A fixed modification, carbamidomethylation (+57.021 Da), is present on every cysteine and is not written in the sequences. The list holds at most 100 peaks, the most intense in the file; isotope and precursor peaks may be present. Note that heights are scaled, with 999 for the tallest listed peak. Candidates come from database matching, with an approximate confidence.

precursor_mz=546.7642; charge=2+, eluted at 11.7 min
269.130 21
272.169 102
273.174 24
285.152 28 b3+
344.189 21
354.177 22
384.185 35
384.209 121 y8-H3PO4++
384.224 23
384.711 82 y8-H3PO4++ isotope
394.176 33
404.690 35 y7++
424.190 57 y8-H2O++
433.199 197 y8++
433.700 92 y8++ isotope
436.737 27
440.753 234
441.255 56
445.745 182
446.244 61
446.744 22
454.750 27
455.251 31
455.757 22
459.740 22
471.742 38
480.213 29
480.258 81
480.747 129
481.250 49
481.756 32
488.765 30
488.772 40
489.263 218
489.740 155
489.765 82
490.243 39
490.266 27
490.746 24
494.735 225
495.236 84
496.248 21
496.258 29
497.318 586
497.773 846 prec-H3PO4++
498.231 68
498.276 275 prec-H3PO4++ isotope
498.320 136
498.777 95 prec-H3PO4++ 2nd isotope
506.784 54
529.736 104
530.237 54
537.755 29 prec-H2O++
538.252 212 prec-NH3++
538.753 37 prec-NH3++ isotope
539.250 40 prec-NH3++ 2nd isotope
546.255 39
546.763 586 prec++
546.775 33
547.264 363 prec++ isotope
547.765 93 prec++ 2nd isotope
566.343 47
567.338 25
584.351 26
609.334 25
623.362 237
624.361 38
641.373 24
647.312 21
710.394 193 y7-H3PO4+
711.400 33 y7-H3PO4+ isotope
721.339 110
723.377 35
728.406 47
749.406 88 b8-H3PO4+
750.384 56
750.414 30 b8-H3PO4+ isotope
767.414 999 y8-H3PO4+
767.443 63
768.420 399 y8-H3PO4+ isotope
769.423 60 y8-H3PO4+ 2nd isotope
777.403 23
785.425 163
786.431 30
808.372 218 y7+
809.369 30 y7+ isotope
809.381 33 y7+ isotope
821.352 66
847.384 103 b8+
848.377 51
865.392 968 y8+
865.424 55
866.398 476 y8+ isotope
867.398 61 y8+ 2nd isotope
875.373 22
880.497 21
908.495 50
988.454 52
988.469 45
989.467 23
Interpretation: LNGQS(+79.97)PGLAR, probability 0.55; LNGS(+79.97)QPGLAR, probability 0.10; something unlisted, probability 0.35
These differ by one swap of neighbours.
Measured neutral mass: 1091.514 Da

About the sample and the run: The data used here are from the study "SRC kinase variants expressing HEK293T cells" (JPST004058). Derived from Homo sapiens. Sample details: strain: HEK293T; material: cell lysate; extract: TiO2 phosphopeptide enrichment. enzyme=trypsin.